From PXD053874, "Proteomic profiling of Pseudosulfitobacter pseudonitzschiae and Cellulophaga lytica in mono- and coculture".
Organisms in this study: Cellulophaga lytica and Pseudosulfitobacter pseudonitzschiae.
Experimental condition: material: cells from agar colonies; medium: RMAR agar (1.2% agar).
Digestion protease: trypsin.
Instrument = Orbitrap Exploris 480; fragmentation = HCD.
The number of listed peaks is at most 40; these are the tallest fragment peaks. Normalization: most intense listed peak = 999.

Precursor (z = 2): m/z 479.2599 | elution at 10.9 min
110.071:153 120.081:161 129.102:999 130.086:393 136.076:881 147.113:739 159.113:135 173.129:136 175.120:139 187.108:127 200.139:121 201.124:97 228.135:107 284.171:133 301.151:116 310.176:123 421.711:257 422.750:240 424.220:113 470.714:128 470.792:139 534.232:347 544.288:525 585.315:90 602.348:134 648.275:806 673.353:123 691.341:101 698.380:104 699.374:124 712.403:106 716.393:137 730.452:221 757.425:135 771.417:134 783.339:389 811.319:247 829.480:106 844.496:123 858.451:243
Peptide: VSNIPYHK (confidence 90%)
Modifications: none | Error: -2.8 ppm | Backbone bonds with an ion: 6 of 7 | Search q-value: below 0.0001 | From protein: Putative cysteine ligase BshC (bshC, F0RH24) | Position in protein: 3-10 | Organism: Cellulophaga lytica | Order taken from the database: P5-Y6
Annotated peaks:
110.071 153 immonium H
120.081 161 ?
129.102 999 y1-H2O
130.086 393 y1-NH3
136.076 881 immonium Y
147.113 739 y1
159.113 135 a2
173.129 136 ?
175.120 139 ?
187.108 127 b2
200.139 121 ?
201.124 97 ?
228.135 107 ?
284.171 133 y2
301.151 116 b3
310.176 123 ?
421.711 257 ?
422.750 240 ?
424.220 113 ?
470.714 128 ?
470.792 139 ?
534.232 347 ?
544.288 525 y4
585.315 90 ?
602.348 134 ?
648.275 806 ?
673.353 123 ?
691.341 101 ?
698.380 104 ?
699.374 124 ?
712.403 106 ?
716.393 137 ?
730.452 221 ?
757.425 135 ?
771.417 134 y6
783.339 389 ?
811.319 247 ?
829.480 106 ?
844.496 123 ?
858.451 243 y7